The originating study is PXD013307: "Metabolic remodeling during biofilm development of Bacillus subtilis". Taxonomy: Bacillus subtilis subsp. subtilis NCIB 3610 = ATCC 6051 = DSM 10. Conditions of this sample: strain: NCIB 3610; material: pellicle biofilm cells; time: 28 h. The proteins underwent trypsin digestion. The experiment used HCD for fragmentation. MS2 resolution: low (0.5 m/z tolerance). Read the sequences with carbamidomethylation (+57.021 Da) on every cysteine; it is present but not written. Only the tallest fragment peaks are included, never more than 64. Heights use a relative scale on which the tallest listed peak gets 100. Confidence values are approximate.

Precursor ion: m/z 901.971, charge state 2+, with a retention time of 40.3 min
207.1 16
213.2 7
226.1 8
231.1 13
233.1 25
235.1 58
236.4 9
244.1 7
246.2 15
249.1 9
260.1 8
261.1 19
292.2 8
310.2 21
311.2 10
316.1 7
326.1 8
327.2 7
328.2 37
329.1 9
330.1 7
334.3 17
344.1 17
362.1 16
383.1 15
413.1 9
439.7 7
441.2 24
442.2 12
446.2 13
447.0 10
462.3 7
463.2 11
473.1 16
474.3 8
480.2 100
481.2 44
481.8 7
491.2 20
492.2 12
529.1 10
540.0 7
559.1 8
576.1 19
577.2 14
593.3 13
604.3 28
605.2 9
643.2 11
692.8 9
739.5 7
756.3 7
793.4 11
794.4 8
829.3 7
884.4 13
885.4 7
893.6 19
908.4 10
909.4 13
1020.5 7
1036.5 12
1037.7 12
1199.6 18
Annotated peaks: 246.2 = y2, 383.1 = y3, 480.2 = y4, 593.3 = y5, 793.4 = y7, 908.4 = y8, 1036.5 = y9, 1199.6 = y10, 261.1 = b2, 362.1 = b3, 491.2 = b4, 604.3 = b5, 462.3 = y4-18, 244.1 = b2-17, 344.1 = b3-18, 473.1 = b4-18, 233.1 = a2, 463.2 = a4 or y4-17, 481.2 = y4 isotope, 605.2 = b5 isotope
Sequences that fit:
#1 YPTEIYQDTVLPHVK | 99%
Mods: none | Formula: C84H127N19O25 | Monoisotopic mass: 1801.9251 Da | Backbone bonds with an ion: 11 of 14 | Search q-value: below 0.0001 | From protein: Amidophosphoribosyltransferase (purF, P00497) | Observed mass: 1801.927 Da